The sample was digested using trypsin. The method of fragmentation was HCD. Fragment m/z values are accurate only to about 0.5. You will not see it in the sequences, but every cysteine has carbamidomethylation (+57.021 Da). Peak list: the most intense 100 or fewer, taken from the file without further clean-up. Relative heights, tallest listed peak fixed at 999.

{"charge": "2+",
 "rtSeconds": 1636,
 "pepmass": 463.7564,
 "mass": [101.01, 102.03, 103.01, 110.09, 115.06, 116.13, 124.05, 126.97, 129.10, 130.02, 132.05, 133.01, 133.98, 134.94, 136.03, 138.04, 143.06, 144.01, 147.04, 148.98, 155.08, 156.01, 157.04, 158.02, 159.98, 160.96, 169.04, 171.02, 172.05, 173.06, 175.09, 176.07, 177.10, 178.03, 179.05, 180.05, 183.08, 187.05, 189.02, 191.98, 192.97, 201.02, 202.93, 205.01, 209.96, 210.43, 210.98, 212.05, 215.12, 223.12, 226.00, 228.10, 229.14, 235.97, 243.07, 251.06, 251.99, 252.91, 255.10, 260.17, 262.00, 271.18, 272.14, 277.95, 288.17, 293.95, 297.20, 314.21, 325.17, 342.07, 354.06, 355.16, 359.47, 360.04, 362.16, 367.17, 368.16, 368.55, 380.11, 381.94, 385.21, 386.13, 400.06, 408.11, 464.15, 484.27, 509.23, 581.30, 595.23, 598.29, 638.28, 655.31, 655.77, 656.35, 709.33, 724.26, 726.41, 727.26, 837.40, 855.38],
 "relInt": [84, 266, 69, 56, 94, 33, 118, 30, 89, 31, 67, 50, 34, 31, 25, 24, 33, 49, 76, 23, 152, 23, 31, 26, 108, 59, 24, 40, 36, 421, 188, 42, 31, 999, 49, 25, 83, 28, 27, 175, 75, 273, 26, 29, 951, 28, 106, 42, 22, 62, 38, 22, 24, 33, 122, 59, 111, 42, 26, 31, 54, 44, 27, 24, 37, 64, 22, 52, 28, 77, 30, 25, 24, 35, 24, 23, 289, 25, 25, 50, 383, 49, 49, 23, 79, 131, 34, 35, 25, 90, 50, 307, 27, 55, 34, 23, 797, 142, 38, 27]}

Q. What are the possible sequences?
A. {"AEAGNVPLR": "99%"}

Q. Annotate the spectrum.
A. 726.41 y7, 173.06 a2, 385.21 y3, 655.31 y6, 368.16 y3-NH3, 201.02 b2, 175.09 y1, 727.26 y7 M+1, 484.27 y4, 598.29 y5, 183.08 b2-H2O, 638.28 y6-NH3, 386.13 y3 M+1, 837.40 y8-H2O, 288.17 y2, 581.30 y5-NH3, 709.33 y7-NH3, 157.04 y1-H2O, 855.38 y8, 367.17 y3-H2O

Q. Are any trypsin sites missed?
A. It has none.

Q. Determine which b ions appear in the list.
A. b2.

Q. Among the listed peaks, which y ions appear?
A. y1, y2, y3, y4, y5, y6, y7 and y8.